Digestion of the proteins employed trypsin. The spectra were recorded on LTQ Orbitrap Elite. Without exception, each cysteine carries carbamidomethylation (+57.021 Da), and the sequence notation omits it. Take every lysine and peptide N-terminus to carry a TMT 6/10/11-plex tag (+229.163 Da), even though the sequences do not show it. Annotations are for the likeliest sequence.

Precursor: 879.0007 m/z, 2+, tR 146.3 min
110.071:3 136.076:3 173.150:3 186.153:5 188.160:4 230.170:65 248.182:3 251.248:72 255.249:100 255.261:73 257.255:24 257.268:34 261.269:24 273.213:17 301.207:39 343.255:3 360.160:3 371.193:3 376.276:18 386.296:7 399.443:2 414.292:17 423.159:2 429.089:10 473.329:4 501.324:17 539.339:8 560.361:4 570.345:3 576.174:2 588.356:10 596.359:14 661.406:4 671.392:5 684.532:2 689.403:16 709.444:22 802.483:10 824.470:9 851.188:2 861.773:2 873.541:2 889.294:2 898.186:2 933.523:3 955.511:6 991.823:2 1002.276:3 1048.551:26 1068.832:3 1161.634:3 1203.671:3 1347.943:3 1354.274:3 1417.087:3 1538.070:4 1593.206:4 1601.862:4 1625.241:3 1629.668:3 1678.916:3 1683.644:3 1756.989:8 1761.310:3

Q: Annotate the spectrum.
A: 376.276: y1, 539.339: y2, 596.359: y3, 709.444: y4, 824.470: y5, 955.511: y6, 301.207: b1, 414.292: b2, 501.324: b3, 588.356: b4, 689.403: b5, 802.483: b6, 933.523: b7, 1048.551: b8, 1161.634: b9, 570.345: b4-H2O, 671.392: b5-H2O, 273.213: a1, 386.296: a2, 473.329: a3, 560.361: a4, 661.406: a5, 1756.989: prec, 360.160: int(LMD), 136.076: immonium Y, 230.170: tag ion

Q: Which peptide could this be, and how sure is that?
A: ALSSTLMDLGYK
Confidence: 0.99